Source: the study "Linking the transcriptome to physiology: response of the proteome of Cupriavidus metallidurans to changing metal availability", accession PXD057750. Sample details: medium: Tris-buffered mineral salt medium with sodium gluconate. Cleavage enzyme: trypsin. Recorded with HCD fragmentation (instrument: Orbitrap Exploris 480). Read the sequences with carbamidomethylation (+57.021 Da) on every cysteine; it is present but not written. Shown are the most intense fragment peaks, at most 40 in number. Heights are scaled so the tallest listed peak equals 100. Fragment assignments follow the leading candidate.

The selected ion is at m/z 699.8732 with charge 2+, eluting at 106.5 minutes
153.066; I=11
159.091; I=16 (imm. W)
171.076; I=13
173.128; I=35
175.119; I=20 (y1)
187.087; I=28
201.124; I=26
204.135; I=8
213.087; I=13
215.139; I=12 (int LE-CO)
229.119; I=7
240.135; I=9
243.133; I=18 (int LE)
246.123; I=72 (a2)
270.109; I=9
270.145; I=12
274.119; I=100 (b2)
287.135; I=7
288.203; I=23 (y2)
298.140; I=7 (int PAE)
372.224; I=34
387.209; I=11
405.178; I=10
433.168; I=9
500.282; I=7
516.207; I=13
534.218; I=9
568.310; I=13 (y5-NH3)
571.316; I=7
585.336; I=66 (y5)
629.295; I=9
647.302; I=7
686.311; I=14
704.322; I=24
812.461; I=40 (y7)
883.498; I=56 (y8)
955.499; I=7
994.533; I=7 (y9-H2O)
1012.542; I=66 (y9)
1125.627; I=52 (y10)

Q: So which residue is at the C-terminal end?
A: Arginine, R.

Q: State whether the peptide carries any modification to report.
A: No, there is none to report.

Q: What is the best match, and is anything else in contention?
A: SWLEANLPAEIR
Confidence: 99%

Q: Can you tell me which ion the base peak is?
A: m/z 274.119: b2, the first 2 residues (SW), charge 1+.

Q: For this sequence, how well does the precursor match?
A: The expected m/z is 699.8724, making the error +1.1 ppm.

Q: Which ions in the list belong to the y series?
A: y1, y2, y5, y7, y8, y9 and y10.

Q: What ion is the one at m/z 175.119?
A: m/z 175.119 corresponds to y1, i.e. the last residue (R), charge 1+.